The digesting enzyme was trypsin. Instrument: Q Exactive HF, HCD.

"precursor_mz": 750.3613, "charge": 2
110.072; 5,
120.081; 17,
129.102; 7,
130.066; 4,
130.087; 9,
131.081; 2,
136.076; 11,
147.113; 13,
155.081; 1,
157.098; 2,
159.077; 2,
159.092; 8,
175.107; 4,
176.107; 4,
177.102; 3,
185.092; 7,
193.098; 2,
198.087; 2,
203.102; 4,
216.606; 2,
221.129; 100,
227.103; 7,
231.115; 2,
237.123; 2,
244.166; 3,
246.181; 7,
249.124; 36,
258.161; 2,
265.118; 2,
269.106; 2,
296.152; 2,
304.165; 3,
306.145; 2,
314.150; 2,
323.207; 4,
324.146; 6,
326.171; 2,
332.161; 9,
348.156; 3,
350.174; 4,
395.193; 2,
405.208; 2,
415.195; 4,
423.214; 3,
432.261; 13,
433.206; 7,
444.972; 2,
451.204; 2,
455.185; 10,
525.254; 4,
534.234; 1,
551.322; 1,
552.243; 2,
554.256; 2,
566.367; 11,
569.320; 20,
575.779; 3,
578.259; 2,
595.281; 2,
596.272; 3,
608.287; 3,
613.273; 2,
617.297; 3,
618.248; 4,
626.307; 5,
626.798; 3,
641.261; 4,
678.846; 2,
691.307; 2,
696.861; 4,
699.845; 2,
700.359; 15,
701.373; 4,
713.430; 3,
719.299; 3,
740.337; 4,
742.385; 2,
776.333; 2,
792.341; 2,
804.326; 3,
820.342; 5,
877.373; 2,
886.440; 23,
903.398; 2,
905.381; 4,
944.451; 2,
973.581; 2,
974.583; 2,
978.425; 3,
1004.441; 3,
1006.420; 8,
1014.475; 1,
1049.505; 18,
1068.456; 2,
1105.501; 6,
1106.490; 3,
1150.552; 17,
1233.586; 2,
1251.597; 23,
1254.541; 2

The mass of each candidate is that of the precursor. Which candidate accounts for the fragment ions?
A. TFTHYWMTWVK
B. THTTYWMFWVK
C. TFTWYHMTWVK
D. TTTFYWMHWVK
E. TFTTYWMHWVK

Option E, TFTTYWMHWVK.

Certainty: very high
Identified fragments:
* 110.072 = imm H
* 120.081 = imm F
* 129.102 = y1-H2O
* 130.087 = y1-NH3
* 136.076 = imm Y
* 147.113 = y1
* 159.092 = imm W
* 175.107 = internal TT-CO
* 185.092 = internal TT-H2O
* 203.102 = internal TT
* 221.129 = a2
* 231.115 = b2-H2O
* 237.123 = internal TY-CO
* 246.181 = y2
* 249.124 = b2
* 265.118 = internal TY
* 269.106 = internal MH
* 296.152 = internal HW-CO
* 324.146 = internal HW
* 332.161 = b3-H2O
* 350.174 = b3
* 423.214 = internal HWV
* 432.261 = y3
* 433.206 = b4-H2O
* 455.185 = internal WMH
* 525.254 = y7 2+
* 552.243 = internal TTYW
* 554.256 = internal MHWV
* 569.320 = y4
* 575.779 = y8 2+
* 596.272 = b5-H2O
* 617.297 = y9-H2O 2+
* 618.248 = internal YWMH
* 626.307 = y9 2+
* 641.261 = internal WMHW
* 700.359 = y5
* 886.440 = y6
* 1049.505 = y7
* 1068.456 = b8
* 1150.552 = y8
* 1233.586 = y9-H2O
* 1251.597 = y9
* 1254.541 = b9